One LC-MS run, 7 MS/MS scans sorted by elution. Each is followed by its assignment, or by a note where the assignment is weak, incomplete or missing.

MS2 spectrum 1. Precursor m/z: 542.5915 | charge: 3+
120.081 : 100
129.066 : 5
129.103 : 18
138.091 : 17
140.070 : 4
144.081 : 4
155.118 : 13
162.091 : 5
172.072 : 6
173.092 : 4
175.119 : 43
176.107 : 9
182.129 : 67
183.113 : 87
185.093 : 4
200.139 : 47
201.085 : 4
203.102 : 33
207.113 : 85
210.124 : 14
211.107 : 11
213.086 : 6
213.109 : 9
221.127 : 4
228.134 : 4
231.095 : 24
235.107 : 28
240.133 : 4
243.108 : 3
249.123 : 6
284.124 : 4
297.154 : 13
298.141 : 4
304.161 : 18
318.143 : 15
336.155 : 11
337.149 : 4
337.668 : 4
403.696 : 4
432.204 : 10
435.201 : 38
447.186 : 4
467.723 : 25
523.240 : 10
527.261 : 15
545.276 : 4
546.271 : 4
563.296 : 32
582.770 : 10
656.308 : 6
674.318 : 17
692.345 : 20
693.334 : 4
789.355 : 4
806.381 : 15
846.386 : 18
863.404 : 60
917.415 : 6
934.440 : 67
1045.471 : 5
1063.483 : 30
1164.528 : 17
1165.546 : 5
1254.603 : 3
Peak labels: 175.119 y1 +R, 304.161 y2 +E, 435.201 y3 +M, 563.296 y4 +K, 692.345 y5 +E, 806.381 y6 +N, 403.696 y6++, 863.404 y7 +G, 432.204 y7++, 467.723 y8++ +A, 1164.528 y10 +SE(me), 582.770 y10++, 656.308 y11++ +F, 228.134 b2 +QV, 546.271 y4-NH3, 337.668 y5-H2O++, 789.355 y6-NH3, 846.386 y7-NH3, 210.124 b2-H2O, 211.107 b2-NH3, 297.154 b3-H2O, 298.141 b3-NH3, 674.318 b6-H2O, 200.139 a2, 129.066 int AG, 172.072 int GN, 203.102 int SE(me)-CO, 207.113 int SF-CO, 213.086 int SE(me)-H2O, 231.095 int SE(me), 235.107 int SF, 243.108 int AGN, 120.081 imm. F
Call: QVSFSE(me)AGNEKMER, 30%; or something else, 70%
Precursor neutral mass: 1624.753 Da

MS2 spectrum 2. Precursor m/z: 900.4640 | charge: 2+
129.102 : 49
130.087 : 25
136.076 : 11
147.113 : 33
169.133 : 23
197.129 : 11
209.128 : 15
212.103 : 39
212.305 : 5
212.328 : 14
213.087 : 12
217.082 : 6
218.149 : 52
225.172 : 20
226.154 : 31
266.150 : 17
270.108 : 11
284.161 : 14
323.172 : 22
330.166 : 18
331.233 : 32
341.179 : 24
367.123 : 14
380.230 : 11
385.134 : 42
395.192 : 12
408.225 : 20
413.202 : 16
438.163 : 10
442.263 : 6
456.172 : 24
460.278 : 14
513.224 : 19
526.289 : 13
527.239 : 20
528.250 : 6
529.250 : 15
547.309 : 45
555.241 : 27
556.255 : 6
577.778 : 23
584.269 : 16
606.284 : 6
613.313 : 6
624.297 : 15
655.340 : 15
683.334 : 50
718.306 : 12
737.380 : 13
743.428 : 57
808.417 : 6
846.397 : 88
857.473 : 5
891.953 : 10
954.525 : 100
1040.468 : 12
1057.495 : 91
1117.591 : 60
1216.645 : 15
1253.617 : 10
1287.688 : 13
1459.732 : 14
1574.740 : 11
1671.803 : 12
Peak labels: no assignments
Call: none found
Precursor neutral mass: 1798.913 Da

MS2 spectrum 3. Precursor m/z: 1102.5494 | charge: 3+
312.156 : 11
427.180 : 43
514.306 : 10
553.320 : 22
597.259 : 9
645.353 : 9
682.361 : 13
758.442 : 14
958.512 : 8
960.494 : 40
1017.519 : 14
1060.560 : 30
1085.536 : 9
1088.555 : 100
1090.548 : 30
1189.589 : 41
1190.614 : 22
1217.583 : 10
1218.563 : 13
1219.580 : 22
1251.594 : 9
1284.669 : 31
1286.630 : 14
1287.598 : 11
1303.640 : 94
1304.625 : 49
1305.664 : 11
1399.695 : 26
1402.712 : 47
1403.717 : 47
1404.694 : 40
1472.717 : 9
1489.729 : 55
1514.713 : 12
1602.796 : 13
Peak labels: 553.320 y4, 682.361 y5 +E, 958.512 y7 +YL, 1189.589 y10 +SGS, 1303.640 y11 +N, 1402.712 y12 +V, 1489.729 y13 +S, 1602.796 y14 +L, 645.353 b5, 758.442 b6 +I, 960.494 b8 +SD, 1017.519 b9 +G, 1088.555 b10 +A, 1284.669 b12 +PV, 1399.695 b13 +D, 1514.713 b14 +D, 1085.536 y9-NH3, 1286.630 y11-NH3, 1472.717 y13-NH3, 1060.560 a10, 312.156 int PVD, 427.180 int PVDD, 1403.717 y12 isotope
Call: RILMMISDGAPVDDSTLSVNSGSYLEQHLR via the M+1 peak, 99%
Mods: none; Explained intensity: 75%; Protein: Cobaltochelatase subunit CobT (HYPDE_39003, N0BH66); Precursor neutral mass: 3304.626 Da (M+1 peak); Order not shown by the fragments: R1-M5, S7-D8, P11-V12, S15-T16, S21-S23, Y24-L25, Q27-R30

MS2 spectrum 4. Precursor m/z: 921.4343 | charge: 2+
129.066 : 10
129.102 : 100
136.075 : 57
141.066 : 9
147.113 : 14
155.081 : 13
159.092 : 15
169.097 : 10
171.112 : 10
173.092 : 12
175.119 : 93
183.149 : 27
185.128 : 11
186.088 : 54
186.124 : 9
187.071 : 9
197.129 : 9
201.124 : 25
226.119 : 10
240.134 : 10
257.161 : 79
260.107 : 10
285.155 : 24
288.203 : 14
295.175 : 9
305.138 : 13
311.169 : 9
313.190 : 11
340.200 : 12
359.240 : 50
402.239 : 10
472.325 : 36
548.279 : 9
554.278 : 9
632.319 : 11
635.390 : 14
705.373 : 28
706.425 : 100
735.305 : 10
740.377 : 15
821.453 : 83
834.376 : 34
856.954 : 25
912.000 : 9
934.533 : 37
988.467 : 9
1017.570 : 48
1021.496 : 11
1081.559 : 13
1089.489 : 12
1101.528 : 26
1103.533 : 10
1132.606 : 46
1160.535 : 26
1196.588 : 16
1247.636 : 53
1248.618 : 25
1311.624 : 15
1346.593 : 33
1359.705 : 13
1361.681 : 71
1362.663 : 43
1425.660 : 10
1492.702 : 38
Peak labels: 175.119 y1 +R, 288.203 y2 +L, 359.240 y3 +A, 472.325 y4 +I, 635.390 y5 +Y, 706.425 y6 +A, 821.453 y7 +D, 934.533 y8 +I, 1081.559 y9 +M(ox), 1196.588 y10 +D, 1311.624 y11 +D, 1425.660 y12 +N, 129.066 b2 +AG, 186.088 b3 +G, 285.155 b4 +V, 1017.570 y9-CH4SO, 1132.606 y10-CH4SO, 1492.702 y13-CH4SO, 257.161 a4, 136.075 imm. Y
Call: AGGVMNDDM(ox)IDAYIALR via the M+1 peak, 99%
Mods: oxidation on M9; Explained intensity: 50%; Precursor neutral mass: 1840.854 Da (M+1 peak); Order not shown by the fragments: A1-G2

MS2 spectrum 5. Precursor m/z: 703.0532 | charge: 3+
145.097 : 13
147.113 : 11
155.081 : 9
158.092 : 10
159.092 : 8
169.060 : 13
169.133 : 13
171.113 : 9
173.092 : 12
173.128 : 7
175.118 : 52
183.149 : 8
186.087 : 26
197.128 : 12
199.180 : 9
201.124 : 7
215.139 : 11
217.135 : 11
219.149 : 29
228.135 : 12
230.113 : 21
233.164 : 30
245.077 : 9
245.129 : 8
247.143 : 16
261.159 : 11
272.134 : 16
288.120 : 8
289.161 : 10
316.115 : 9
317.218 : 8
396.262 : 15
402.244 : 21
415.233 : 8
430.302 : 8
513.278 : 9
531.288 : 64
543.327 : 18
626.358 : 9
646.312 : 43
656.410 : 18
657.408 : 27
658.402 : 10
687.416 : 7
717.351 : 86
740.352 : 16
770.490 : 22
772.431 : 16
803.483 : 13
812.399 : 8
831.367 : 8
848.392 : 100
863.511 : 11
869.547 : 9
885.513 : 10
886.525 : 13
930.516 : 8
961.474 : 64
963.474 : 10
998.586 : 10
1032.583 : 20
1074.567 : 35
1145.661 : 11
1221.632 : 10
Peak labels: 175.118 y1 +R, 289.161 y2 +N, 402.244 y3 +I, 531.288 y4 +E, 646.312 y5 +D, 717.351 y6 +A, 848.392 y7 +M, 961.474 y8 +L, 1074.567 y9 +L, 261.159 b2 +FI, 543.327 b5 +KGP, 656.410 b6 +I, 803.483 b7 +F, 1032.583 b9 +TQ, 1145.661 b10 +L, 158.092 y1-NH3, 272.134 y2-NH3, 513.278 y4-H2O, 831.367 y7-NH3, 233.164 a2, 155.081 int GP, 217.135 int LM-CO, 228.135 int IN, 230.113 int TQ, 245.077 int DE, 245.129 int LM, 316.115 int ADE, 396.262 int IKGP, 415.233 int GPIF, 657.408 b6 isotope
Call: FIKGPIFTQLLMADEINR via the M+1 peak, 99%
Mods: none; Explained intensity: 66%; Precursor neutral mass: 2106.138 Da (M+1 peak); Order not shown by the fragments: F1-I2, K3-P5, T8-Q9

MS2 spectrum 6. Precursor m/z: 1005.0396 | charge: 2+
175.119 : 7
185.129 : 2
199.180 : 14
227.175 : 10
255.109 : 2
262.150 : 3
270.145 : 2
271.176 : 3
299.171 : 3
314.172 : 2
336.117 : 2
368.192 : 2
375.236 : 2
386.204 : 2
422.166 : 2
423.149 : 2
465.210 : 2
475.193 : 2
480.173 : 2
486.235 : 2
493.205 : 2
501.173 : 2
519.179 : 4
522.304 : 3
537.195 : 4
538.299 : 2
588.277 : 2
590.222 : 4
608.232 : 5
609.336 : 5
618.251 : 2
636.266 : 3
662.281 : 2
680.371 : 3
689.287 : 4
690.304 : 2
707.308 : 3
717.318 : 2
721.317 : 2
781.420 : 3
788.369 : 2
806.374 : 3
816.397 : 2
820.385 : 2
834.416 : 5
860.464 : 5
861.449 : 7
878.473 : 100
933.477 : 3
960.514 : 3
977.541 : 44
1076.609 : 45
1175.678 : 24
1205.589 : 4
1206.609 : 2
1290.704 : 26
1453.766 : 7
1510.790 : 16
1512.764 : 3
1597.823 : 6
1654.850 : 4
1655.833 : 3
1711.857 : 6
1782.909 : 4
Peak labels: no assignments
Call: none found
Precursor neutral mass: 2008.065 Da

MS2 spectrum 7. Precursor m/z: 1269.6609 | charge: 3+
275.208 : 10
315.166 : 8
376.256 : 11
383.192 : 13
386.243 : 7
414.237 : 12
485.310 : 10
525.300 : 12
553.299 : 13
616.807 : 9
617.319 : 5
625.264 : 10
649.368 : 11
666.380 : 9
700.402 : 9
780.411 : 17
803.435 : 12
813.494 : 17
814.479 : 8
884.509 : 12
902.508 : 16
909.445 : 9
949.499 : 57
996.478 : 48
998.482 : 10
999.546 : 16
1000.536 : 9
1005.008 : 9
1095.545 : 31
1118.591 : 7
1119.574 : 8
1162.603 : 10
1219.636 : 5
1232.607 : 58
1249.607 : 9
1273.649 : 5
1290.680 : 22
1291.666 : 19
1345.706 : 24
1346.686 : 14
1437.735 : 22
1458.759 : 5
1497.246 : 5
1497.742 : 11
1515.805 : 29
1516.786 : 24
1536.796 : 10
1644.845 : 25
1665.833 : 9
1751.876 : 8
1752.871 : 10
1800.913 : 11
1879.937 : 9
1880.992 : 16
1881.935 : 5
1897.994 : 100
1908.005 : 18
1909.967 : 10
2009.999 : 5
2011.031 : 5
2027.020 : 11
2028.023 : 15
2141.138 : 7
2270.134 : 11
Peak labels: 275.208 y2 +KK, 376.256 y3 +T, 649.368 y5 +SW, 780.411 y6 +M, 909.445 y7 +E, 996.478 y8 +S, 1095.545 y9 +V, 1232.607 y10 +H, 616.807 y10++, 1345.706 y11 +I, 1458.759 y12 +L, 1515.805 y13 +G, 1644.845 y14 +E, 1800.913 y16 +GV, 1897.994 y17 +P, 949.499 y17++, 2027.020 y18 +E, 386.243 b4, 485.310 b5 +V, 700.402 b7 +TN, 813.494 b8 +I, 884.509 b9 +A, 999.546 b10 +D, 1162.603 b11 +Y, 1219.636 b12 +G, 1290.680 b13 +A, 1437.735 b14 +F, 1536.796 b15 +V, 1665.833 b16 +E, 1908.005 b18 +LE, 1879.937 y17-H2O, 1880.992 y17-NH3, 2009.999 y18-NH3, 1005.008 y18-H2O++, 1751.876 y32-H2O++, 1273.649 b13-NH3, 1346.686 b26-H2O++, 315.166 int VTN, 383.192 int EPGV, 553.299 int PGVEGL, 2028.023 y18 isotope
Call: VKGTVTNIADYGAFVELEPGVEGLIHVSEMSWTKK via the M+2 peak, 99%
Mods: none; Explained intensity: 76%; Protein: 30S ribosomal protein S1 (SAMN04488557_0384, A0A1I7MV01); Precursor neutral mass: 3805.961 Da (M+2 peak); Order not shown by the fragments: V1-T4, T6-N7, G20-V21, S31-W32

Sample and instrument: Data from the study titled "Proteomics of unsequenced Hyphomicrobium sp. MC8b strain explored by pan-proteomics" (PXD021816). Species sampled: Hyphomicrobium sp. MC8b. Differential label-free shotgun proteomics of the unsequenced dichloromethane-degrading bacterium Hyphomicrobium sp. MC8b grown with dichloromethane or methanol as sole carbon source (five biological replicates each in the study), searched against a pan-proteome database of 13 Hyphomicrobium genomes. The aim was to identify proteins needed for dichloromethane degradation, notably the DcmA dehalogenase. Conditions of this sample: strain: MC8b; material: cells; medium: mineral minimal medium; time: exponential phase; genome: PRJEB40967. The digestion used trypsin. MS/MS acquired on Q Exactive HF.